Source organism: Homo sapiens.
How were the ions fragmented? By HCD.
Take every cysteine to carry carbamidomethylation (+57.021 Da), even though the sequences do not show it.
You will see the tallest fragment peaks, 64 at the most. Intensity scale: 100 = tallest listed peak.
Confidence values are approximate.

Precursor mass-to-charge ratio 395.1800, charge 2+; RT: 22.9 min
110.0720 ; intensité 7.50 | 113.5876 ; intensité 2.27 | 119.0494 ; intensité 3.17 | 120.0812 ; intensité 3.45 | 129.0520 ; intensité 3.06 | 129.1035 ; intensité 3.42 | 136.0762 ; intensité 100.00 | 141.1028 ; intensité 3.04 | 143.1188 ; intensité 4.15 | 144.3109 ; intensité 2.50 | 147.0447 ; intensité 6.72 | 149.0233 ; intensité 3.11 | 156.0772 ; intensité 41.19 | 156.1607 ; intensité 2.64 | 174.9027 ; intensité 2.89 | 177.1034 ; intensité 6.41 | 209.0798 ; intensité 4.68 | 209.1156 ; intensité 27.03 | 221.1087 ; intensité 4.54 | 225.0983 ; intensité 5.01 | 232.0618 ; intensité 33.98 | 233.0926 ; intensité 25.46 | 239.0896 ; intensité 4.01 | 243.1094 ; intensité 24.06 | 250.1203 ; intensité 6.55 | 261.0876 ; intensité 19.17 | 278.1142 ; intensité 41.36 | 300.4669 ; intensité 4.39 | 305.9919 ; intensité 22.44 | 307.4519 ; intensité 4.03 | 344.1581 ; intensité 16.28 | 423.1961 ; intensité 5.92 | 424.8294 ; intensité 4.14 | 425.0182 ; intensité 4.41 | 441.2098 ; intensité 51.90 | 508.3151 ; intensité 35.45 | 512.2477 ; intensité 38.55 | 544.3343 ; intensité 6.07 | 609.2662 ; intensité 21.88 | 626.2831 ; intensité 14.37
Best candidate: YNAPTSH
How sure: high, 99%
Close rivals: none
Mods: none | Precursor mass error: +0.2 ppm | Matched intensity: 62% | Bond coverage: 5 of 6 | From protein: C-Jun-amino-terminal kinase-interacting protein 4 (SPAG9, O60271) | Protein positions: 578-584 | Species: Homo sapiens | Observed mass: 788.345 Da | Order not fixed by the main ion series: Y1-N2
Fragment ions: 110.0720 [immonium H]; 136.0762 [immonium Y]; 156.0772 [y1]; 221.1087 [y4^2]; 225.0983 [y2-18]; 243.1094 [y2]; 250.1203 [a2]; 261.0876 [b2-17]; 278.1142 [b2]; 344.1581 [y3]; 423.1961 [y4-18]; 441.2098 [y4]; 512.2477 [y5]; 609.2662 [y6-17]